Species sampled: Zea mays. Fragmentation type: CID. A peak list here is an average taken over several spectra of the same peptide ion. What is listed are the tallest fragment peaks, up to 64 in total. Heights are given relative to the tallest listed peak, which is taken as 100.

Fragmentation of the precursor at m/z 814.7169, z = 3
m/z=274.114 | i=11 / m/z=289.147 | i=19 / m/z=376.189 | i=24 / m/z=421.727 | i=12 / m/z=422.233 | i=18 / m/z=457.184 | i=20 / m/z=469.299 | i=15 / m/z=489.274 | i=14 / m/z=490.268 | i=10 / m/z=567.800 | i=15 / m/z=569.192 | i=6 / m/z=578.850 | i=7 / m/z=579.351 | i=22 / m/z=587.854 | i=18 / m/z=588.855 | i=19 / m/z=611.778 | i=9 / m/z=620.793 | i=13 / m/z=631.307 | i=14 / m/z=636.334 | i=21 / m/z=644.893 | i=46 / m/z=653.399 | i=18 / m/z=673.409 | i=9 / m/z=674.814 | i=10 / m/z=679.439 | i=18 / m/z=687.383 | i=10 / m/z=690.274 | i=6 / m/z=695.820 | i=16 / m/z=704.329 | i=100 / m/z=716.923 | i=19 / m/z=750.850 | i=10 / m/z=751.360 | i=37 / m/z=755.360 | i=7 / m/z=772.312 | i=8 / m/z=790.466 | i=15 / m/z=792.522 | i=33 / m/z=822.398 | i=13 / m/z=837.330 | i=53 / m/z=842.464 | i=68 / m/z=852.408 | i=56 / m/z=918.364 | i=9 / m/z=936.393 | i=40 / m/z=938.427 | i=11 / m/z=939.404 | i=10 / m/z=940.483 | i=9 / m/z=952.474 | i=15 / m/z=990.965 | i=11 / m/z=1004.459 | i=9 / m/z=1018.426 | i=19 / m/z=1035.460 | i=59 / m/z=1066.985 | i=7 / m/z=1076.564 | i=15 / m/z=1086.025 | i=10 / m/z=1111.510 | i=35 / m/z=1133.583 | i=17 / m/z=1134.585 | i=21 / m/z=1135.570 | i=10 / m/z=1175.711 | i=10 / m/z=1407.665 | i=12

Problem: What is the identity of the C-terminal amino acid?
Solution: Arginine, written R.

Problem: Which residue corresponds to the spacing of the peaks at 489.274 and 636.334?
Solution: The difference is 147.060, which corresponds to phenylalanine (F), residue mass 147.068.

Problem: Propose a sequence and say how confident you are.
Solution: AAMMGGGNFVVPAQC(+57.02)VTDFISNR (99%)

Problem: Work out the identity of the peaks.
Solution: 376.189 is y3; 489.274 is y4; 636.334 is y5; 751.360 is y6; 852.408 is y7; 1111.510 is y9; 1407.665 is y12; 704.329 is y12^2; 990.965 is y18^2; 274.114 is b3; 690.274 is b8; 837.330 is b9; 936.393 is b10; 1035.460 is b11; 611.778 is y10-NH3^2; 695.820 is y12-NH3^2; 918.364 is b10-H2O; 1018.426 is b11-NH3; 457.184 is int PAQC(+57.02)

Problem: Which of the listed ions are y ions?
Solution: y3, y4, y5, y6, y7, y9, y12 and y18.

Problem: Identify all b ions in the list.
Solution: b3, b8, b9, b10 and b11.

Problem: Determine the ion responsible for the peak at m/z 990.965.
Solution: The identity of the m/z 990.965 peak is y18^2: the last 18 residues (GGNFVVPAQCVTDFISNR), charge 2+.

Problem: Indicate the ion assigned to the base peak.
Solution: m/z 704.329 is y12^2: the last 12 residues (PAQCVTDFISNR), charge 2+.